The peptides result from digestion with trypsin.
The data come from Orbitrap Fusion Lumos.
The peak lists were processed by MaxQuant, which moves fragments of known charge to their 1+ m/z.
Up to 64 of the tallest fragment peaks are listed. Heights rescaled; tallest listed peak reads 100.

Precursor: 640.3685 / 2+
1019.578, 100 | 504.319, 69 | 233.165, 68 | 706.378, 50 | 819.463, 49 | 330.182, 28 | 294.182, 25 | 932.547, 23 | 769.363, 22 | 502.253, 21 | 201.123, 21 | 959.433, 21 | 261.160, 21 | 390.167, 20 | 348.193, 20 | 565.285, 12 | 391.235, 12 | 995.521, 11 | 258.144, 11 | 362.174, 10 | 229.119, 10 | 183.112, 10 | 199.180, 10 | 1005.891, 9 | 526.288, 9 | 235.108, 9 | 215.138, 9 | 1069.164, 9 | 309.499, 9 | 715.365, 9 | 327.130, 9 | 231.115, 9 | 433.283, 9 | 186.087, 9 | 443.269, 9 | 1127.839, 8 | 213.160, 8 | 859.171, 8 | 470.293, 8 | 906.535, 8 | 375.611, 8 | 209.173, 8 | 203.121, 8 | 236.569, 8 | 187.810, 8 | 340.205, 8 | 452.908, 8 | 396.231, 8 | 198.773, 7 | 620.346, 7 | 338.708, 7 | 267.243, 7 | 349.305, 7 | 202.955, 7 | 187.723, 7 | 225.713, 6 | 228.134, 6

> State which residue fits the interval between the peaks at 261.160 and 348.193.
The observed gap, 87.033, agrees with the residue mass of serine (S), 87.032.

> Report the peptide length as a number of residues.
The peptide has 11 residues.

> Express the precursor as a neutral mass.
The neutral mass is 1278.722 Da, from (m/z − 1.00728) × 2.

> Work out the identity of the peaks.
mz,ion
294.182,y2
504.319,y4
706.378,y6
819.463,y7
932.547,y8
1019.578,y9
261.160,b2
348.193,b3
330.182,b3-H2O
443.269,b4-H2O
233.165,a2
183.112,int. SL-H2O
201.123,int. SL
235.108,int. FS

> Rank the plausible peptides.
LFSLISDPIFK
Conf.: 99%

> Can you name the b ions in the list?
b2 and b3.

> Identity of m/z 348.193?
That peak, m/z 348.193, is b3: the first 3 residues (LFS), charge 1+.